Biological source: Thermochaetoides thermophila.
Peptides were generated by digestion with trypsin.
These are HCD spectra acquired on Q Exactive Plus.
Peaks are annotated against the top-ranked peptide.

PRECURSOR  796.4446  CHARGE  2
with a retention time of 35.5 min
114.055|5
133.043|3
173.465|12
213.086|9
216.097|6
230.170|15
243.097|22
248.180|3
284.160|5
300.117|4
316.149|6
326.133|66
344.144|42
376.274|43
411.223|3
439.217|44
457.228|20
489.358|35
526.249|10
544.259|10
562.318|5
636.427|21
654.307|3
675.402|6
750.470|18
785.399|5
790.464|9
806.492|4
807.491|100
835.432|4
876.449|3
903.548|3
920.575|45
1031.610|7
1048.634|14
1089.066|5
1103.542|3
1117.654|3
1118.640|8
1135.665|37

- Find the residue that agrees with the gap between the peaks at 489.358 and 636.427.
  A difference of 147.069 is observed; it matches phenylalanine (F), residue mass 147.068.

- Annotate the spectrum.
  376.274 (y1) | 489.358 (y2) | 636.427 (y3) | 750.470 (y4) | 807.491 (y5) | 920.575 (y6) | 1048.634 (y7) | 1135.665 (y8) | 675.402 (y10++) | 114.055 (b1) | 243.097 (b2) | 344.144 (b3) | 457.228 (b4) | 544.259 (b5) | 785.399 (b7) | 1103.542 (b10) | 790.464 (y5-NH3) | 903.548 (y6-NH3) | 1031.610 (y7-NH3) | 1117.654 (y8-H2O) | 1118.640 (y8-NH3) | 326.133 (b3-H2O) | 439.217 (b4-H2O) | 526.249 (b5-H2O) | 654.307 (b6-H2O) | 316.149 (a3) | 216.097 (internal-SQ) | 230.170 (intact tag)

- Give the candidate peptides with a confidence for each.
  [Acetyl]-AETLSQLGNFLK[TMT6plex]
Chance of being right: 99%

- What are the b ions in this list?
  b1, b2, b3, b4, b5, b7 and b10.

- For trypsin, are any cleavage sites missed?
  No.

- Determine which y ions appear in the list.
  y1, y2, y3, y4, y5, y6, y7, y8 and y10.